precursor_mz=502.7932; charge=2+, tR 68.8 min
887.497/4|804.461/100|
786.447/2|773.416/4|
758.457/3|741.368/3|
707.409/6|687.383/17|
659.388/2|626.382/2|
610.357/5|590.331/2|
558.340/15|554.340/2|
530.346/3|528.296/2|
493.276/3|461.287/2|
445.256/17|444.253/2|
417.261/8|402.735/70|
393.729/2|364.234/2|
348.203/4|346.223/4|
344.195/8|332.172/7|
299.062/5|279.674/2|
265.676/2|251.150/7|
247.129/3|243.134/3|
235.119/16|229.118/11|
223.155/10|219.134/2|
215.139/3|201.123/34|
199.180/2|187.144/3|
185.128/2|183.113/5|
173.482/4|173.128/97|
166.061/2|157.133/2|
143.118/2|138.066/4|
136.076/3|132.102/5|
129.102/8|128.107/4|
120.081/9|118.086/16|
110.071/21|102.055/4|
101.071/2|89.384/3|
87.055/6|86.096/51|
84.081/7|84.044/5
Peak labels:
imm(E-H2O)	84.044
imm(L/I)	86.096
imm(E)	102.055
imm(H)	110.071
y1	118.086
a2	173.128
b2-H2O	183.113
b2	201.123
internal LE-CO	215.139
internal HI-CO	223.155
y2-H2O	229.118
internal PH	235.119
internal LE	243.134
y2	247.129
internal HI	251.150
internal PPH	332.172
internal PHI	348.203
internal HIL	364.234
y7-H2O++	393.729
y7++	402.735
b8++	444.253
internal LPPH	445.256
internal PHIL	461.287
internal HILE	493.276
internal PPHIL	558.340
internal PHILE	590.331
y5	610.357
internal PPHILE	687.383
y6	707.409
b7	758.457
y7-H2O	786.447
y7	804.461
b8	887.497
Peptide: SLPPHILEV - high
Chemical formula: C47H77N11O13
Monoisotopic mass: 1003.5702 Da
Explained intensity: 83%
Bond coverage: 5 of 8
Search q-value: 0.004
From protein: Probable ATP-dependent RNA helicase DDX23 (DDX23, Q9BUQ8)
Location: 397-405
Residues whose order the peaks leave open: S1-L2, H5-L7

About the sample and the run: This one is from Homo sapiens. Proteolytic digestion was not part of the sample preparation. Acquisition: HCD on Orbitrap Fusion.